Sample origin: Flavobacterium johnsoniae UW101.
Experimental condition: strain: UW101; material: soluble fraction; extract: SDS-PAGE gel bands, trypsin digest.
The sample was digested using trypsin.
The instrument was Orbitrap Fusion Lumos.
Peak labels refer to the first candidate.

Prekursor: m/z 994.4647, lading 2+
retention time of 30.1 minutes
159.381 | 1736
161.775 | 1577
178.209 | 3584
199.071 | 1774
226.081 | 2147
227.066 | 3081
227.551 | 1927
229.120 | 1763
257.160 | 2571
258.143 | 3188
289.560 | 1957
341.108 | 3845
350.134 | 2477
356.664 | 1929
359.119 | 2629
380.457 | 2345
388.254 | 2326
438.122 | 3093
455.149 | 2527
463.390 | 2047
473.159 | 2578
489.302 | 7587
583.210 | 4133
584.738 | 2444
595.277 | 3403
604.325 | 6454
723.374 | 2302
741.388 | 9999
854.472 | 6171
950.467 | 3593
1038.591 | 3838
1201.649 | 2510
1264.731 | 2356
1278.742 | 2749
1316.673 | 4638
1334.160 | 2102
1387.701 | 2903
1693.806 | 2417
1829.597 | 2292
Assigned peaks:
388.25: y3+ +LQK
489.30: y4+ +T
604.33: y5+ +N(+0.98)
741.39: y6+ +H
854.47: y7+ +I
1038.59: y9+ +AI
1201.65: y10+ +Y
1316.67: y11+ +D
1387.70: y12+ +A
359.12: b3+ +EDN
473.16: b4+ +N
257.16: y2-H2O+
258.14: y2-NH3+
723.37: y6-H2O+
227.07: b2-H2O+
341.11: b3-H2O+
455.15: b4-H2O+
583.21: b5-H2O+
350.13: int(ADY)
Possible identities:
* EDNNQADYAIIHN(+0.98)TLQK (prob. 0.99)
Elemental formula: C84H130N24O32
Error: -6.8 ppm
Backbone bonds with an ion: 11 of 16
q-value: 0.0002
Protein match: DNA-directed RNA polymerase subunit beta (rpoB, A5FIJ3)
Order not shown by the fragments: E1-N3, A9-I10, L15-K17